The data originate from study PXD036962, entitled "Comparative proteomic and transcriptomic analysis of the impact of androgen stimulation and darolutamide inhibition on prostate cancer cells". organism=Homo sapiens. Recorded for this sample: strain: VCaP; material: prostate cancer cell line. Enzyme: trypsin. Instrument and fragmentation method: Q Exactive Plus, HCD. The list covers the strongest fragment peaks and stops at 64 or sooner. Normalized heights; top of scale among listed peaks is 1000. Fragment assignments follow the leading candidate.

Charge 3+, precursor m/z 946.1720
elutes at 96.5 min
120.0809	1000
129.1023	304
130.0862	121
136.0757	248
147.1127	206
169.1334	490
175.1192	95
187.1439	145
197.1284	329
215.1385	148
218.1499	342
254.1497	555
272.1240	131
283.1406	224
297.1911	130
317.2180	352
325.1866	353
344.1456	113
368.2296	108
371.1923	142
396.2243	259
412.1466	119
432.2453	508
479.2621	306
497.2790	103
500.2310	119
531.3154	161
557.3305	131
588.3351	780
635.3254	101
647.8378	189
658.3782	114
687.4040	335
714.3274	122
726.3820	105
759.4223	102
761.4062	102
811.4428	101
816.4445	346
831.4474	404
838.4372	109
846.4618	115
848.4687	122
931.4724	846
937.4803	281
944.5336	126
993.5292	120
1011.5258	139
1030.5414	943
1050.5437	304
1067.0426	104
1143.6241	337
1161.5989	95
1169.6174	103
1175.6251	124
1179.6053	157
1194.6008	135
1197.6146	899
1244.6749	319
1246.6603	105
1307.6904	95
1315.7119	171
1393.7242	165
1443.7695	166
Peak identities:
147.11 y1 +K
218.15 y2 +A
317.22 y3 +V
432.25 y4 +D
531.32 y5 +V
588.34 y6 +G
687.40 y7 +V
816.44 y8 +E
931.47 y9 +D
1030.54 y10 +V
1143.62 y11 +L
1244.67 y12 +T
1315.71 y13 +A
1443.77 y15 +GA
557.33 b5
658.38 b6 +T
759.42 b7 +T
846.46 b8 +S
993.53 b9 +F
1050.54 b10 +G
1197.61 b11 +F
647.84 b12 2+ +P
1393.72 b13 +V
761.41 b15 2+ +GA
129.10 y1-H2O
130.09 y1-NH3
811.44 y17-H2O 2+
1179.61 b11-H2O
838.44 b17-H2O 2+
1067.04 b21-NH3 2+
1169.62 a11
169.13 internal PV-CO
187.14 internal LT-CO
197.13 internal PV
215.14 internal LT
254.15 internal PVG
272.12 internal GVD
325.19 internal PVGA
344.15 internal VDE
371.19 internal VGVD
396.22 internal PVGAA
120.08 immonium F
Best hit: KLDSLTTSFGFPVGAATLVDEVGVDVAK
Posterior probability: 99%
PTMs: none | Formula: C128H206N30O42 | Calculated mass: 2835.4906 Da | Share of listed intensity explained: 79% | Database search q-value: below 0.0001 | Protein: Trifunctional enzyme subunit alpha, mitochondrial (HADHA, P40939) | Position in protein: 570-597 | Taxon: Homo sapiens | Neutral mass: 2835.494 Da | Residues whose order the peaks leave open: K1-L5, G14-A15